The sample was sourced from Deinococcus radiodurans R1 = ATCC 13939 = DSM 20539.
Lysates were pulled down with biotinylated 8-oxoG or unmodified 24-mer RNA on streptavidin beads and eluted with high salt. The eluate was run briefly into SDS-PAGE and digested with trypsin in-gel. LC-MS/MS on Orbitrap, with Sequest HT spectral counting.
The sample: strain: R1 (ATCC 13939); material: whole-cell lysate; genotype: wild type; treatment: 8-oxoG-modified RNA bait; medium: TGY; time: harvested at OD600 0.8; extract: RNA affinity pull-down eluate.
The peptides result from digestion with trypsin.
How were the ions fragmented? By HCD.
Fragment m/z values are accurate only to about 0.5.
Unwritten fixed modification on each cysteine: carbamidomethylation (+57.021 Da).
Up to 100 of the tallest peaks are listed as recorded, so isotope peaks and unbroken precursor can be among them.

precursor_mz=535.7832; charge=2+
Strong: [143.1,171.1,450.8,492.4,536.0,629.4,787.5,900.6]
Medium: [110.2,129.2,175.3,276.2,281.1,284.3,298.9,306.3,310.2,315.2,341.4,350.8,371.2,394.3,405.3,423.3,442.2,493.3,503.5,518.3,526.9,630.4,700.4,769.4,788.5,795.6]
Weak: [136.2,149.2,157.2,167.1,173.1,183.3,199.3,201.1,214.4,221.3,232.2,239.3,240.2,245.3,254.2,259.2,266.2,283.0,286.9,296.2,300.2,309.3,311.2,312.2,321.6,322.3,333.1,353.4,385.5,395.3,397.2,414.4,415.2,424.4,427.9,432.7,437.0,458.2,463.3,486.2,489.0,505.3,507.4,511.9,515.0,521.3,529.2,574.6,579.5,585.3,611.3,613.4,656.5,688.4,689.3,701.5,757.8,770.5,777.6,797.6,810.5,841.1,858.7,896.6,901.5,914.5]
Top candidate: GLLSAHSETR (0.99)
Calculated monoisotopic mass: 1069.5516 Da
Precursor error: +0.2 ppm
Intensity explained: 56%
Cleavages seen: 8 of 9
Taxon: Deinococcus radiodurans
Measured neutral mass: 1069.552 Da
Residues whose order the peaks leave open: G1-L2
Matched peaks: 110.2: imm. H, 143.1: a2, 171.1: b2, 175.3: y1, 259.2: y2-NH3, 266.2: b3-H2O, 276.2: y2, 284.3: b3, 315.2: y5++, 350.8: y6++, 353.4: b4-H2O, 371.2: b4, 394.3: y7++, 405.3: y3, 442.2: b5, 450.8: y8++, 492.4: y4, 493.3: y4 13C, 579.5: b6, 629.4: y5, 630.4: y5 13C, 700.4: y6, 701.5: y6 13C, 769.4: y7-H2O, 787.5: y7, 788.5: y7 13C, 795.6: b8, 896.6: b9, 900.6: y8, 901.5: y8 13C